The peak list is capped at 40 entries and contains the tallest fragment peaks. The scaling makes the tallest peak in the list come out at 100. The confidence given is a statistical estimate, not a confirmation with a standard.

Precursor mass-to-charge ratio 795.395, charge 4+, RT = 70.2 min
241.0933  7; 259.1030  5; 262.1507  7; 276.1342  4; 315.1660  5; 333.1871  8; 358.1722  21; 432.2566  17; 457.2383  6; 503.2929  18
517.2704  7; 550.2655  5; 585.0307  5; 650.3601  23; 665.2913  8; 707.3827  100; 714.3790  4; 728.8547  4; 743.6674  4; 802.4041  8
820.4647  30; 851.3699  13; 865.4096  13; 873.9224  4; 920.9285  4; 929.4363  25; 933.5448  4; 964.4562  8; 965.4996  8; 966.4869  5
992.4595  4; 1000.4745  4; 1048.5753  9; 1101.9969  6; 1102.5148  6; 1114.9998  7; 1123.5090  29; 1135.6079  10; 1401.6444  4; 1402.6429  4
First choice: (carb)-SQVVKEGYTIHGNTGDQWSDLLGFAVASR (high, 85%)
Modifications: carbamylation on the N-terminus | Formula: C139H212N40O46 | Theoretical neutral mass: 3177.5479 Da | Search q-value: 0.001 | Order not fixed by the main ion series: S1-Q2, K5-E6, G7-N13, T14-D16, S28-R29
Peaks accounted for: 262.1507 is y2 | 333.1871 is y3 | 432.2566 is y4 | 503.2929 is y5 | 650.3601 is y6 | 707.3827 is y7 | 820.4647 is y8 | 933.5448 is y9 | 1048.5753 is y10 | 1135.6079 is y11 | 259.1030 is b2 | 358.1722 is b3 | 457.2383 is b4 | 714.3790 is b6 | 728.8547 is b13 2+ | 865.4096 is b16 2+ | 929.4363 is b17 2+ | 1123.5090 is b20 2+ | 241.0933 is b2-H2O | 920.9285 is b17-NH3 2+ | 1114.9998 is b20-NH3 2+ | 276.1342 is internal-GFA | 315.1660 is internal-KEG

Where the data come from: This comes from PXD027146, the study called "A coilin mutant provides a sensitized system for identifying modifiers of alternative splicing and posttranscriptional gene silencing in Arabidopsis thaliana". This sample is of Arabidopsis thaliana origin. Recorded for this sample: strain: Col-0; material: seedlings; time: 2 weeks old. enzyme=trypsin. Instrument: Q Exactive; fragmentation: HCD.